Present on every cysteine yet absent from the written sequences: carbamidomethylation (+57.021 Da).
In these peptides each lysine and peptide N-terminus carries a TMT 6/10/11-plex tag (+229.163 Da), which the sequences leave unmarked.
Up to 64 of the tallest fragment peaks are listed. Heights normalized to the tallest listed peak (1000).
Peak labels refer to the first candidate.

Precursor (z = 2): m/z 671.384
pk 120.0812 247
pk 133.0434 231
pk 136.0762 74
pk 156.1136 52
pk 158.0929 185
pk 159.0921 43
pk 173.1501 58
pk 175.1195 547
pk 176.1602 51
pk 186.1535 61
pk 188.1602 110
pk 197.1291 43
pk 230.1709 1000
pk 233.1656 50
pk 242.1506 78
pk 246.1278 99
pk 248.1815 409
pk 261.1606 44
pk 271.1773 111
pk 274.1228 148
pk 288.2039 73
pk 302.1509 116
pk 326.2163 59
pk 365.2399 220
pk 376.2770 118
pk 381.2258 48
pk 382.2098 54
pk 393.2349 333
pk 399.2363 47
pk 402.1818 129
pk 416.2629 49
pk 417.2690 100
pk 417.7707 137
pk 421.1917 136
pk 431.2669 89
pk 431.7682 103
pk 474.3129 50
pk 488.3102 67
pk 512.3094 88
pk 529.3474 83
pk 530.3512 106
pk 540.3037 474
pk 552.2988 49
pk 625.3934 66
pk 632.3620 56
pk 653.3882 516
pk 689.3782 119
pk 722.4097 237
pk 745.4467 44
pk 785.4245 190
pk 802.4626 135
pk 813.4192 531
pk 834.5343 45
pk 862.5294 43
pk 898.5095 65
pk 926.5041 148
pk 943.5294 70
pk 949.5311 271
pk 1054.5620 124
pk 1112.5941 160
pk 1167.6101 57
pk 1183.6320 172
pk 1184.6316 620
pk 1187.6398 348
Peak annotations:
175.1195	y1
288.2039	y2
416.2629	y3
529.3474	y4
689.3782	y5
802.4626	y6
949.5311	y7
393.2349	b1
540.3037	b2
653.3882	b3
813.4192	b4
926.5041	b5
1054.5620	b6
158.0929	y1-NH3
271.1773	y2-NH3
399.2363	y3-NH3
365.2399	a1
512.3094	a2
625.3934	a3
785.4245	a4
898.5095	a5
233.1656	int FL-CO
242.1506	int LQ
246.1278	int LC-CO
261.1606	int FL
274.1228	int LC
402.1818	int CLQ
421.1917	int FLC
120.0812	immonium F
133.0434	immonium C(cam)
136.0762	immonium Y
230.1709	tag ion
Top hit: YFLCLQLR (secure)
Explained intensity: 64%; Backbone bonds with an ion: 7 of 7; Source protein: Band 4.1-like protein 2 (Epb41l2, O70318); Protein positions: 304-311; Protein's organism: Mus musculus

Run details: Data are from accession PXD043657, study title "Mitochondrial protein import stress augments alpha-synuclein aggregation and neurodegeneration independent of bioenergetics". organism=Mus musculus. Recorded for this sample: material: spinal cord, Triton X-100 insoluble fraction; extract: 0.5% Triton X-100 insoluble fraction. Digested with trypsin. Instrument | Orbitrap Fusion Lumos.